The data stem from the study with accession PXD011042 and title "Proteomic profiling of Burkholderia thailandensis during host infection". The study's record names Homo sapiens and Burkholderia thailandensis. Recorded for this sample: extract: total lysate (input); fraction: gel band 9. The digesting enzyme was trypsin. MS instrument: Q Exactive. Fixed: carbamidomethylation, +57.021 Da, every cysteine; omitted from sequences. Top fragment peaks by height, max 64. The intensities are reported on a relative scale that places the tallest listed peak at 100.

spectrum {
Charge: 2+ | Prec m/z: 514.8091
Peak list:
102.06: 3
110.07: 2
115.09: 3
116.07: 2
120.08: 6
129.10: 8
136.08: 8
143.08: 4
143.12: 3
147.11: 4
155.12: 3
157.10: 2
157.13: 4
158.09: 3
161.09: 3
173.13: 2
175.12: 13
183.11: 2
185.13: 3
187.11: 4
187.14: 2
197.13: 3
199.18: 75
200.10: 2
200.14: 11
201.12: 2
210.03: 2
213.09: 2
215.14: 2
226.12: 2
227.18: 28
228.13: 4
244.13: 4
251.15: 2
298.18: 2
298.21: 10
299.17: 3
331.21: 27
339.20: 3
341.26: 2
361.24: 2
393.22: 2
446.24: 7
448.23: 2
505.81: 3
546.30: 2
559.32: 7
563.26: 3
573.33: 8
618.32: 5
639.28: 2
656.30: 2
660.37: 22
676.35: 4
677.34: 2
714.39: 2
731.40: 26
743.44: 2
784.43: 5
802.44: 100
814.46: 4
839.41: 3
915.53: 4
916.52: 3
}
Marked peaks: [(175.12, "y1+"), (331.21, "y3+"), (446.24, "y4+"), (559.32, "y5+"), (660.37, "y6+"), (731.40, "y7+"), (802.44, "y8+"), (915.53, "y9+"), (227.18, "b2+"), (298.21, "b3+"), (158.09, "y1-NH3+"), (784.43, "y8-H2O+"), (199.18, "a2+"), (505.81, "p-H2O++"), (115.09, "internal AA-CO"), (129.10, "internal GV-CO"), (143.08, "internal AA"), (157.10, "internal GV"), (157.13, "internal IA-CO"), (185.13, "internal IA"), (187.14, "internal TI-CO"), (197.13, "internal TI-H2O"), (215.14, "internal TI"), (226.12, "internal AAT-H2O"), (244.13, "internal AAT")]
Top hit: LIAATIDGVR, 99%
Modifications: none
Formula: C45H81N13O14
Calculated mass: 1027.6026 Da
Matched intensity: 75%
Protein match: Exodeoxyribonuclease III (C7S16_1370, A0AAW9CWV5)
Protein positions: 94-103
Stretches of unproven order: G8-V9